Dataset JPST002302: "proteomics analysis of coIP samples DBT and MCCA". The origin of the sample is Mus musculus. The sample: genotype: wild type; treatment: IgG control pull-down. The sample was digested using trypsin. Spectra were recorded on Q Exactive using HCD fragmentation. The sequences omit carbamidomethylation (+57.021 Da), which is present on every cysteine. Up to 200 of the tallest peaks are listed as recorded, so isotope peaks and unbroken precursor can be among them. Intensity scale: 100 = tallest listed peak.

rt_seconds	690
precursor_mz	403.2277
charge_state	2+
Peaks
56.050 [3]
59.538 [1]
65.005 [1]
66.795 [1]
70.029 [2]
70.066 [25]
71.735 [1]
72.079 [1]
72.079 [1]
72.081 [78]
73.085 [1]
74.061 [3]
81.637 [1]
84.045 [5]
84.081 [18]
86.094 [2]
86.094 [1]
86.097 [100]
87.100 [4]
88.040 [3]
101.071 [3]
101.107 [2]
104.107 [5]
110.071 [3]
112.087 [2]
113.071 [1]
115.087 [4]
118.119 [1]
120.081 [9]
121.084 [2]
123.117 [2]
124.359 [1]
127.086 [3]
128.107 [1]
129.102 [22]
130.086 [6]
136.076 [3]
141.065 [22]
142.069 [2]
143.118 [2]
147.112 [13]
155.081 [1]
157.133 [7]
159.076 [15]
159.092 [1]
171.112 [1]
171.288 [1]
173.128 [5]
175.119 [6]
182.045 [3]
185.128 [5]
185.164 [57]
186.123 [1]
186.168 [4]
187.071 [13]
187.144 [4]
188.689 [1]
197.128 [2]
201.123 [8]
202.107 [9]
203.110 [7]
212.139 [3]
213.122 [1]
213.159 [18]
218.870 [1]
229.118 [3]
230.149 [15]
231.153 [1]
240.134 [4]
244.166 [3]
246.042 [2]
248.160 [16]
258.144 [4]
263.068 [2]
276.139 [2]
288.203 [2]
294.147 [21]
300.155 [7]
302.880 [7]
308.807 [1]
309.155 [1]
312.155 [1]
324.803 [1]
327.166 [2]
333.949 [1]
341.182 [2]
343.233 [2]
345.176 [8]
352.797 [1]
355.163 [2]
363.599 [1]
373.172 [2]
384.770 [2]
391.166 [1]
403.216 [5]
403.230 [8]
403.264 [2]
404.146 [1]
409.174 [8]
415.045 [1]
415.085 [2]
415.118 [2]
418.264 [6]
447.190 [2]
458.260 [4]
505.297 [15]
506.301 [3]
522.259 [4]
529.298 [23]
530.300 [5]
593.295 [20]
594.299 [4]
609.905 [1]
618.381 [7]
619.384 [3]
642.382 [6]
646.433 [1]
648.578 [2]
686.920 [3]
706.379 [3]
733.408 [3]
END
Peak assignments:
147.11 → y_1
294.15 → y_2
409.17 → y_3
522.26 → y_4
593.30 → y_5
706.38 → y_6
213.16 → b_2
129.10 → y_1-H2O
130.09 → y_1-NH3
230.15 → y_2-CH4SO
276.14 → y_2-H2O
391.17 → y_3-H2O
458.26 → y_4-CH4SO
529.30 → y_5-CH4SO
642.38 → y_6-CH4SO
345.18 → y_6-NH3^2+
185.16 → a_2
403.23 → parent^2+
157.13 → int. LA-CO
185.13 → int. LA
201.12 → int. ID-CO
229.12 → int. ID
263.07 → int. DM[Oxidation]
300.16 → int. AID
447.19 → int. AIDM[Oxidation]
72.08 → V immonium
84.08 → K-NH3 immonium
86.10 → L/I immonium
88.04 → D immonium
101.11 → K immonium
73.09 → V immonium iso1
87.10 → L/I immonium iso1
186.17 → a_2 iso1
231.15 → y_2-CH4SO iso1
530.30 → y_5-CH4SO iso1
594.30 → y_5 iso1
Best candidate: VLAIDM[Oxidation]K
ID confidence: 0.98
Next best: none close
Modified residues: oxidation on M6
Formula: C35H64N8O11S
Calculated mass: 804.4415 Da
Precursor error: -0.8 ppm
Share of listed intensity explained: 62%
Protein match: Bifunctional epoxide hydrolase 2 (Ephx2, P34914)
Residues: 286-292
Stretches of unproven order: none